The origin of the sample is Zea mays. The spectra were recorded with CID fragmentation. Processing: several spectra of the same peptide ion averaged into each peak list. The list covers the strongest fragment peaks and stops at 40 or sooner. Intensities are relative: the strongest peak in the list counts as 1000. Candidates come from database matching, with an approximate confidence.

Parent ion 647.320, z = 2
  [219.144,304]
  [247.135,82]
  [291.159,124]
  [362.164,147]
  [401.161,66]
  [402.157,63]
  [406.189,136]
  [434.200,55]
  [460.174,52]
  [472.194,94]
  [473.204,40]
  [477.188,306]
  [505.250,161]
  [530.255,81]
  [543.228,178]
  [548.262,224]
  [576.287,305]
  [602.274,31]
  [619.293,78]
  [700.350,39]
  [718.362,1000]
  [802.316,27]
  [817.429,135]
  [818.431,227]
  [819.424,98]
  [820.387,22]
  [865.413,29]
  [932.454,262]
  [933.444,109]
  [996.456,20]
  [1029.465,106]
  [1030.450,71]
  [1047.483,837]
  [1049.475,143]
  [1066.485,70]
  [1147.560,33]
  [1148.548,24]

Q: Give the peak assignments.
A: 291.159 (y3), 406.189 (y4), 505.250 (y5), 576.287 (y6), 718.362 (y8), 817.429 (y9), 932.454 (y10), 1047.483 (y11), 247.135 (b2), 362.164 (b3), 477.188 (b4), 700.350 (y8-H2O), 1029.465 (y11-H2O), 1030.450 (y11-NH3), 219.144 (a2), 401.161 (internal-DDVA), 933.444 (y10+i)

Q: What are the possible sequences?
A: FVDDVAAAVDGSK
Conf.: secure

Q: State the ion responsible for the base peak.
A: m/z 718.362 represents y8, namely the last 8 residues (AAAVDGSK), charge 1+.

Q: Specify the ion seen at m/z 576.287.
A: The peak at m/z 576.287 is assigned to y6, which represents the last 6 residues (AVDGSK), charge 1+.

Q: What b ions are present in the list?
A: b2, b3 and b4.

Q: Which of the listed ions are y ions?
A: y3, y4, y5, y6, y8, y9, y10 and y11.